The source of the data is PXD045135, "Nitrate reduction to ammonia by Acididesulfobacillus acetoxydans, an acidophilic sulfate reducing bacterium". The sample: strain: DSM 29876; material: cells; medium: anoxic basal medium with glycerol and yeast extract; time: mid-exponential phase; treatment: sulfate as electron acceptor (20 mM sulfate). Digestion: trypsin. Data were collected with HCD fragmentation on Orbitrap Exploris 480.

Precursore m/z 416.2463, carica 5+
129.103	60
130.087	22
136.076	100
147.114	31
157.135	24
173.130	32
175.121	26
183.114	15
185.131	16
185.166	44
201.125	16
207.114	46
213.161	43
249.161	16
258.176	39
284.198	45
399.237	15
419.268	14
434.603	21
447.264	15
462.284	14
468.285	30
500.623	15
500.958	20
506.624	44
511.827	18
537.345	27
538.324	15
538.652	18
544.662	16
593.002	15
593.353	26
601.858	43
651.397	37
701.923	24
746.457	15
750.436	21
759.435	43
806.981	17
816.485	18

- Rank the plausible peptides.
  VLAYLDTVEKAKSKEIAAK [firm, 99%]

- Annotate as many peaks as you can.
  [(136.08, "immonium Y"), (129.10, "y1-H2O"), (284.20, "b3"), (185.17, "a2"), (506.62, "y14(3+)"), (601.86, "y11(2+)"), (213.16, "b2"), (759.44, "y14(2+)"), (651.40, "y12(2+)"), (147.11, "y1"), (468.29, "y13(3+)"), (537.35, "y10(2+)"), (593.35, "y11-NH3(2+)"), (701.92, "y13(2+)"), (157.14, "internal-LA-CO"), (130.09, "y1-NH3"), (750.44, "y14-H2O(2+)"), (434.60, "y12(3+)"), (806.98, "y15-H2O(2+)"), (185.13, "internal-LA"), (201.13, "y2-NH3"), (447.26, "b4"), (419.27, "a4")]

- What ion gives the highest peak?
  Peak at m/z 136.076, assigned immonium Y: the immonium ion of tyrosine.

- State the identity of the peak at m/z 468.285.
  The peak at m/z 468.285 is y13(3+): the last 13 residues (TVEKAKSKEIAAK), charge 3+.

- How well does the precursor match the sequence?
  Expected m/z 416.2439; deviation +5.8 ppm.

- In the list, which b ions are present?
  b2, b3 and b4.